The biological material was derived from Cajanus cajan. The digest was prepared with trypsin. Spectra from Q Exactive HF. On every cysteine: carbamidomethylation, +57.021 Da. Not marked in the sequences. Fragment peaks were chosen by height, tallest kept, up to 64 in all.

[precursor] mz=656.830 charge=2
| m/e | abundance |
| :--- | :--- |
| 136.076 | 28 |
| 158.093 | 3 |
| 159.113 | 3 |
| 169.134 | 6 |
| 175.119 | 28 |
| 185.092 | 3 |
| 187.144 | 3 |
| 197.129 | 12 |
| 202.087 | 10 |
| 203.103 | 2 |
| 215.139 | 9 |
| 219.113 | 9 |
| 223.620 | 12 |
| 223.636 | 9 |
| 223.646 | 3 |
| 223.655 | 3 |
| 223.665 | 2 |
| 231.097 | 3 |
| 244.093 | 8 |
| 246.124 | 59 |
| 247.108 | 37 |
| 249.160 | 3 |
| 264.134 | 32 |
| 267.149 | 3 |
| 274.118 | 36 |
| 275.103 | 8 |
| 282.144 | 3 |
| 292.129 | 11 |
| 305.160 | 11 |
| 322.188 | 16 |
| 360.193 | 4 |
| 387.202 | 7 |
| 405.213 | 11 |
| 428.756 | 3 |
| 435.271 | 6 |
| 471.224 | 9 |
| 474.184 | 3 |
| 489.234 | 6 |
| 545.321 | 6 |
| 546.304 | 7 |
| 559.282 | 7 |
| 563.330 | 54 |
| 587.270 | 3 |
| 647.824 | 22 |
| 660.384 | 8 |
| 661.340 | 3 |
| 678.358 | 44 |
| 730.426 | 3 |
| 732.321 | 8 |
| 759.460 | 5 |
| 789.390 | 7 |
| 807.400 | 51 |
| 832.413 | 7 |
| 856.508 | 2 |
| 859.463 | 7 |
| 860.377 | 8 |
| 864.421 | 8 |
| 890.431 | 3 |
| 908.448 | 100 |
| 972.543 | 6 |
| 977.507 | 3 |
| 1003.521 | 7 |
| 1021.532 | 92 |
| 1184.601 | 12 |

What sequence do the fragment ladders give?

Neutral mass 1311.645 Da (precursor m/z 656.830, 2+).

y series, C-terminal end first, starting from the mass of water plus a proton (19.018):
y1 175.119: +156.101 = R
y2 322.188: +147.069 = F
y3 435.271: +113.083 = L/I
y4 563.330: +128.059 = Q
y5 678.358: +115.028 = D
y6 807.400: +129.042 = E
y7 908.448: +101.048 = T
y8 1021.532: +113.084 = L/I
y9 1184.601: +163.069 = Y
Delta mass, final y ion to intact peptide (MH+): 128.05 = Q

b series, N-terminal end first, starting from the mass of a proton (1.007):
b2 292.129: +291.122 = a gap, perhaps Q + Y
b3 405.213: +113.084 = L/I

The matching sequence is QYLTEDQIFR, which has a calculated mass of 1311.646 Da. The mass differences alone cannot distinguish L from I.

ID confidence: 0.99
Fragment ions: y1 at 175.119, y2 at 322.188, y3 at 435.271, y4 at 563.330, y5 at 678.358, y6 at 807.400, y7 at 908.448, y8 at 1021.532, y9 at 1184.601, b2 at 292.129, b3 at 405.213, y1-NH3 at 158.093, y2-NH3 at 305.160, y4-H2O at 545.321, y4-NH3 at 546.304, y6-H2O at 789.390, y7-H2O at 890.431, y8-H2O at 1003.521, b2-H2O at 274.118, b2-NH3 at 275.103, b3-H2O at 387.202, b4-NH3 at 489.234, b6-H2O at 732.321, b7-H2O at 860.377, a2 at 264.134, parent-H2O^2 at 647.824, internal LT-CO at 187.144, internal LT-H2O at 197.129, internal TE-CO at 203.103, internal LT at 215.139, internal TE at 231.097, internal DQ at 244.093, internal TEDQ at 474.184, imm Y at 136.076